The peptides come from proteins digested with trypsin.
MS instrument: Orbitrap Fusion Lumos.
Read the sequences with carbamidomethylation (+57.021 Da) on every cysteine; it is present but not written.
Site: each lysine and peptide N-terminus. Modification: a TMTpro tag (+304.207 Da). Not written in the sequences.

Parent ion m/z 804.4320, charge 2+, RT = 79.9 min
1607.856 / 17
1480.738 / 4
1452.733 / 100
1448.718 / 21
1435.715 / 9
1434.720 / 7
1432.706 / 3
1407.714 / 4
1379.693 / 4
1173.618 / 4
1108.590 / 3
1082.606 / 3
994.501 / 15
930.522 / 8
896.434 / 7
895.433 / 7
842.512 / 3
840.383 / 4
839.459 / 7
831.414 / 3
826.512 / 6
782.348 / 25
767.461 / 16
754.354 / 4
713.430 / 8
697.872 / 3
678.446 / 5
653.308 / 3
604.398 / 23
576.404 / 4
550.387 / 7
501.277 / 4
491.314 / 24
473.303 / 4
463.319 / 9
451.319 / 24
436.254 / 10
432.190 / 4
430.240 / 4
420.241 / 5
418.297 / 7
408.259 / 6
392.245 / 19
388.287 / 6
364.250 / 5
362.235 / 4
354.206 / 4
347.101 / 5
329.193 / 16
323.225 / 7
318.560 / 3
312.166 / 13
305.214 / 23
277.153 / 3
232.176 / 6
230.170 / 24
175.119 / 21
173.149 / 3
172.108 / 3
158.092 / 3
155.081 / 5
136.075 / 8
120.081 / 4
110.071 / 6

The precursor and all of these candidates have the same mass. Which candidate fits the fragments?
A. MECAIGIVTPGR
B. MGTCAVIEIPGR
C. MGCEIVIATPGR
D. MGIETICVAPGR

C (MGCEIVIATPGR).

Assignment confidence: confident
Marked peaks: b4 782.348; tag ion 305.214; y1 175.119; parent 1607.856; y3 329.193; b6 994.501; y3-NH3 312.166; b1 436.254; y7 713.430; b5 isotope 896.434; b5 895.433; a1 408.259; y8 826.512; GCE internal 347.101; y5 501.277; y4 430.240; a4 754.354; b3 653.308; y1-NH3 158.092